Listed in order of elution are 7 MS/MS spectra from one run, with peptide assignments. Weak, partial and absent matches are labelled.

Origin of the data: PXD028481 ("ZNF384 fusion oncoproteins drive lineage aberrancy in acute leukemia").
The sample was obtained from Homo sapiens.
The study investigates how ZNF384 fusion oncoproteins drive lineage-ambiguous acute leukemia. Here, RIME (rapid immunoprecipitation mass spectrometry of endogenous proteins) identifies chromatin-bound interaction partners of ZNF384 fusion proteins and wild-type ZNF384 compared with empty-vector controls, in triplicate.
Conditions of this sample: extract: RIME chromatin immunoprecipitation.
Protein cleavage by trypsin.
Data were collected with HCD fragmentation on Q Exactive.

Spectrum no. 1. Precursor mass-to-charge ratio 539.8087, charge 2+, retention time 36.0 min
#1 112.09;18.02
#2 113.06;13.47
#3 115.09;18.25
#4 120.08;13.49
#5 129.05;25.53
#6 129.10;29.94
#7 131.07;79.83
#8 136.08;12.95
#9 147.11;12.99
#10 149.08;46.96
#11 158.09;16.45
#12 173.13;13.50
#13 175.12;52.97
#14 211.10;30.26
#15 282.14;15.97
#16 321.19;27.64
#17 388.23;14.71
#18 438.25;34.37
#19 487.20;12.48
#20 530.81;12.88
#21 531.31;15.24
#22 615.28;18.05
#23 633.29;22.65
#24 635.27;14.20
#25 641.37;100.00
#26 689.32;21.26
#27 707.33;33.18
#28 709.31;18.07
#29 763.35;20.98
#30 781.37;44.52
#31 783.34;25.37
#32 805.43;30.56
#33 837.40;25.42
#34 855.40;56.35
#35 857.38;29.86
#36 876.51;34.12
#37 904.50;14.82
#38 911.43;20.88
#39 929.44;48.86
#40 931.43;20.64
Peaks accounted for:
- y1, 175.12
- y4, 388.23
- y7, 641.37
- y7(2+), 321.19
- b2, 211.10
- b3, 282.14
- b4, 438.25
- b9, 805.43
- b10, 904.50
- y1-NH3, 158.09
- a10, 876.51
- immonium R-NH3, 112.09
Plausible peptides:
1) LN[Ammonia-loss]ARPGVGGVR, moderate, 75%

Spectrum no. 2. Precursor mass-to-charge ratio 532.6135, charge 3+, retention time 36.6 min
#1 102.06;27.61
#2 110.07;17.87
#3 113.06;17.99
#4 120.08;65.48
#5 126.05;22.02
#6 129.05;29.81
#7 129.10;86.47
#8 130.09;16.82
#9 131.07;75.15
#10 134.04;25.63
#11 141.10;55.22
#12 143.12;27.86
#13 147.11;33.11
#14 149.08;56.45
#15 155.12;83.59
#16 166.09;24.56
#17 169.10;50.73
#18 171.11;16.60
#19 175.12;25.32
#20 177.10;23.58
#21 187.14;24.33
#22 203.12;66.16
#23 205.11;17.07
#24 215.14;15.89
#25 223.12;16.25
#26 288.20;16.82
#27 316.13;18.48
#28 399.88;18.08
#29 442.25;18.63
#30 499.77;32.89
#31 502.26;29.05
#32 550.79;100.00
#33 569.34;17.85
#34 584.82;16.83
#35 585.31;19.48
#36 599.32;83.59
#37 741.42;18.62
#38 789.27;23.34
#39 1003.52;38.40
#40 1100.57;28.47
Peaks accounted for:
- y1, 147.11
- y8, 1003.52
- y8(2+), 502.26
- y9, 1100.57
- y9(2+), 550.79
- y10(2+), 599.32
- y1-H2O, 129.10
- y1-NH3, 130.09
- a2, 203.12
- immonium E, 102.06
Plausible peptides:
1) VMPAPPPKENAW[Dioxidation]VK, very low, 35%

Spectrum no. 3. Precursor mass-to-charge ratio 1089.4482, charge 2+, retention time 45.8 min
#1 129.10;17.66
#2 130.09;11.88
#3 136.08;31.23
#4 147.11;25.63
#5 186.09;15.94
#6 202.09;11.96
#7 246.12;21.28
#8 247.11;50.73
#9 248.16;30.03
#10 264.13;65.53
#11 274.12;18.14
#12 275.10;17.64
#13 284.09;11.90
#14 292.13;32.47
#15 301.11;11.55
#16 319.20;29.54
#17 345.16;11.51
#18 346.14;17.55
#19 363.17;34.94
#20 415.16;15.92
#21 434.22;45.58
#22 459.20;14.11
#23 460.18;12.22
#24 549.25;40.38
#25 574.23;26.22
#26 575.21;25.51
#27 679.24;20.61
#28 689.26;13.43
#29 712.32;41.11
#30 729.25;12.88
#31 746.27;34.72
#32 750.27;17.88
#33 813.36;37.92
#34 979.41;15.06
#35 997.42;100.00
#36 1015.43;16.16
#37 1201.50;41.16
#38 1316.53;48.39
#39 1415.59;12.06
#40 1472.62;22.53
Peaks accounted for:
- y1, 147.11
- y2, 248.16
- y3, 319.20
- y4, 434.22
- y5, 549.25
- y6, 712.32
- y7, 813.36
- y8, 1015.43
- y10, 1201.50
- y11, 1316.53
- y12, 1415.59
- y13, 1472.62
- b2, 292.13
- b3, 363.17
- y1-H2O, 129.10
- y1-NH3, 130.09
- y8-H2O, 997.42
- b2-H2O, 274.12
- b2-NH3, 275.10
- b3-H2O, 345.16
- b3-NH3, 346.14
- b4-H2O, 459.20
- b4-NH3, 460.18
- b5-H2O, 574.23
- b5-NH3, 575.21
- b6-NH3, 689.26
- b7-NH3, 746.27
- a2, 264.13
- internal-AN, 186.09
- internal-AND, 301.11
- immonium Y, 136.08
Plausible peptides:
1) QYANDNGVDGEW[Oxidation]TYDDATK, high, 90%
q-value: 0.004 | Source protein: Immunoglobulin G-binding protein G (spg, P06654) | Order taken from the database: Q1-Y2, N4-N6, G10-E11

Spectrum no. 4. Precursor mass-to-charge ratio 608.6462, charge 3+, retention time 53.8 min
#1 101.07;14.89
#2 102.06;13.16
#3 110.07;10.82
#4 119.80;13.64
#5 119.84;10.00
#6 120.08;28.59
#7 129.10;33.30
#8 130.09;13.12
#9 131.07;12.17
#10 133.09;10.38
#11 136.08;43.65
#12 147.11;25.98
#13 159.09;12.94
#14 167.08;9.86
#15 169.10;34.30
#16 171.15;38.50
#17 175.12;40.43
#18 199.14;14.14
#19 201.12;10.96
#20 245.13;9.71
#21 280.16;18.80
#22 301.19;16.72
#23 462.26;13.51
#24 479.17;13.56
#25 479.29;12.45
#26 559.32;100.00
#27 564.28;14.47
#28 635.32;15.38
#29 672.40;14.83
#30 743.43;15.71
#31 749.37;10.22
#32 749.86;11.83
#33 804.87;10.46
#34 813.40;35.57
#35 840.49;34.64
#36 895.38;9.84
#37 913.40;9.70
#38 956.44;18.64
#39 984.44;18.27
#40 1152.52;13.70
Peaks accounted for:
- y1, 175.12
- y4, 462.26
- y5, 559.32
- y5(2+), 280.16
- y6, 672.40
- y7, 743.43
- y8, 840.49
- y14(2+), 749.37
- y15(2+), 813.40
- b2, 199.14
- b8, 913.40
- b9, 984.44
- b11, 1152.52
- y15-NH3(2+), 804.87
- b8-H2O, 895.38
- a2, 171.15
- a9, 956.44
- internal-AP, 169.10
- internal-SI, 201.12
- immonium Q, 101.07
- immonium Y, 136.08
Plausible peptides:
1) VVQNDAYTAPALPSSIR with a sodium ion in place of a proton (+21.982 Da) (unlocalised), high, 90%
Source protein: Polymerase delta-interacting protein 3 (POLDIP3, Q9BY77)

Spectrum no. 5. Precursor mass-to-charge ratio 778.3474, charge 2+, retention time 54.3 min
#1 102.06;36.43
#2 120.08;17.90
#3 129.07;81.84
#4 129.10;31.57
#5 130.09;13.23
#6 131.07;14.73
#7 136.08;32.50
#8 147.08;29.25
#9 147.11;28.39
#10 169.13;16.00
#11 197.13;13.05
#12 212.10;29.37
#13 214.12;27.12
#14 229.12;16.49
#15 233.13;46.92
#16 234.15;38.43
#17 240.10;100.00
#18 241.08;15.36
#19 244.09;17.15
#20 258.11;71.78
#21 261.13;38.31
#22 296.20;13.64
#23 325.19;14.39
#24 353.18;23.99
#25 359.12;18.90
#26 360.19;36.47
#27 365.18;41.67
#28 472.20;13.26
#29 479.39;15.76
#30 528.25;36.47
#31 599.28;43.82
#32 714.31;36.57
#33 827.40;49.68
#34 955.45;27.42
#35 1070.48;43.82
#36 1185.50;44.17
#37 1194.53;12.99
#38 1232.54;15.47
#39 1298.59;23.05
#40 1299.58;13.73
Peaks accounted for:
- y1, 147.11
- y2, 234.15
- y3, 365.18
- y4, 528.25
- y5, 599.28
- y6, 714.31
- y7, 827.40
- y8, 955.45
- y9, 1070.48
- y10, 1185.50
- y11, 1298.59
- b2, 258.11
- y1-H2O, 129.10
- y1-NH3, 130.09
- b2-H2O, 240.10
- b2-NH3, 241.08
- b3-H2O, 353.18
- a1, 102.06
- internal-LD, 229.12
- internal-N[Deamidated]Q, 244.09
- internal-DN[Deamidated]Q, 359.12
- internal-QLDN[Deamidated], 472.20
- immonium Y, 136.08
Plausible peptides:
1) EQLDN[Deamidated]QLDAYMSK, very high, 98%
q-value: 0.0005 | Source protein: Chromatin target of PRMT1 protein (CHTOP, Q9Y3Y2) | Order taken from the database: E1-Q2

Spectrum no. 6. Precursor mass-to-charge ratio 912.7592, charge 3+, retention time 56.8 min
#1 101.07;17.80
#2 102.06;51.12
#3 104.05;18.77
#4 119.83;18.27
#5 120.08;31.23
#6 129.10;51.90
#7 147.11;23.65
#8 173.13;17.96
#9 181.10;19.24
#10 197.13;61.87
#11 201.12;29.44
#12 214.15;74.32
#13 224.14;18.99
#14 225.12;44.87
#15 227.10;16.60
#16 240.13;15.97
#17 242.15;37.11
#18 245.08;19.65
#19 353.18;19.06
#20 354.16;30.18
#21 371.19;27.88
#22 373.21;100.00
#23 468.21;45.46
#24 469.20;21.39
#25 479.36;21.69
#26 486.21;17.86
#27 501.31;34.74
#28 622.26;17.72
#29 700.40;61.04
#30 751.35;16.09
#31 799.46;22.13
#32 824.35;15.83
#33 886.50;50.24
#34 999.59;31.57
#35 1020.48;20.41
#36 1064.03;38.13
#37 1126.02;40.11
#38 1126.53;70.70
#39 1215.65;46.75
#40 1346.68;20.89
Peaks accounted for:
- y1, 147.11
- y3, 373.21
- y4, 501.31
- y6, 700.40
- y7, 799.46
- y8, 886.50
- y9, 999.59
- y11, 1215.65
- y12, 1346.68
- y19(2+), 1020.48
- y21(2+), 1126.02
- b2, 242.15
- b3, 371.19
- b4, 486.21
- y1-H2O, 129.10
- b2-H2O, 224.14
- b2-NH3, 225.12
- b3-H2O, 353.18
- b3-NH3, 354.16
- b4-H2O, 468.21
- b4-NH3, 469.20
- b8-NH3, 824.35
- a1, 101.07
- a2, 214.15
- internal-LS-CO, 173.13
- internal-LS, 201.12
- internal-PE, 227.10
- internal-ED, 245.08
- immonium E, 102.06
- immonium M, 104.05
- immonium F, 120.08
Plausible peptides:
1) QLEDPNGSFSN[Deamidated]AEMSELSVAQKPEK, moderate, 65%
2) QLEDPN[Deamidated]GSFSNAEMSELSVAQKPEK, very low, 25%
The peaks do not settle the modification site.
Source protein: Zinc finger CCCH domain-containing protein 14 (ZC3H14, Q6PJT7)

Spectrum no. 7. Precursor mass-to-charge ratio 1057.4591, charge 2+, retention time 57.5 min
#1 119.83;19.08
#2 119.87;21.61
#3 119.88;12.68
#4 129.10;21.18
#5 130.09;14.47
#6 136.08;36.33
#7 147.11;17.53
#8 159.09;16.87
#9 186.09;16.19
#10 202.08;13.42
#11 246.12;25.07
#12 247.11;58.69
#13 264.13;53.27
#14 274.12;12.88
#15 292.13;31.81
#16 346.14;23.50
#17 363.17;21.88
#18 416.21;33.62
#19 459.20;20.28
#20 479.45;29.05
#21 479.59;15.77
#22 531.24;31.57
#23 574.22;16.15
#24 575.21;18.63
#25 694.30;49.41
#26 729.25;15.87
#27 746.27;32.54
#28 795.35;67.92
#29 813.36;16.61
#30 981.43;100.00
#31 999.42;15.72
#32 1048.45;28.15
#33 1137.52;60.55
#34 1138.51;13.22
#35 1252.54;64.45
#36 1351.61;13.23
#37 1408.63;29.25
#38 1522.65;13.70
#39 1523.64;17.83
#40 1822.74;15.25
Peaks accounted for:
- y1, 147.11
- y4, 416.21
- y5, 531.24
- y6, 694.30
- y7, 795.35
- y8, 981.43
- y10, 1137.52
- y11, 1252.54
- y12, 1351.61
- y13, 1408.63
- b2, 292.13
- b3, 363.17
- y1-H2O, 129.10
- y1-NH3, 130.09
- b2-H2O, 274.12
- b3-NH3, 346.14
- b4-H2O, 459.20
- b5-H2O, 574.22
- b5-NH3, 575.21
- b7-NH3, 746.27
- a2, 264.13
- parent-H2O(2+), 1048.45
- internal-AN, 186.09
- immonium Y, 136.08
- immonium W, 159.09
Plausible peptides:
1) QYANDNGVDGVWTYDD[Dehydrated]ATK, moderate, 65%
2) QYANDNGVDGVWTYDDAT[Dehydrated]K, very low, 20%
The peaks do not settle the modification site.
Source protein: Immunoglobulin G-binding protein G (spg, P06654)